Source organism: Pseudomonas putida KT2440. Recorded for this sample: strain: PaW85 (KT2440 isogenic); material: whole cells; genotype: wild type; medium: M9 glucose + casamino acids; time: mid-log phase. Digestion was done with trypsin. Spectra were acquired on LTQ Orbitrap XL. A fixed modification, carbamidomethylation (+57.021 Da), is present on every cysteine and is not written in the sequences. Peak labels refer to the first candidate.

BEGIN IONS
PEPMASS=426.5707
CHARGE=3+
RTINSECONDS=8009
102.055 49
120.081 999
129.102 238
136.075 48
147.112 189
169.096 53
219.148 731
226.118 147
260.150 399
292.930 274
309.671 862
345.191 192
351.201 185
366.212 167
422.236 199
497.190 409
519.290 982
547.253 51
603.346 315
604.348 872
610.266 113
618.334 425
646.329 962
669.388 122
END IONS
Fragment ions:
y1	147.11
y3	351.20
y4	422.24
y5	519.29
y5^2+	260.15
b5	547.25
b6	646.33
y1-18	129.10
a6	618.33
internal PA	169.10
internal PAG	226.12
imm F	120.08
Top hit: AGDRFVIPAGFK 0.99
Mods: none; Formula: C60H92N16O15; Theoretical neutral mass: 1276.6928 Da; Backbone bonds with an ion: 6 of 11; Protein: (S)-ureidoglycine aminohydrolase cupin domain-containing protein (PP_5279, Q88CA2); Species: Pseudomonas putida; Neutral mass: 1276.690 Da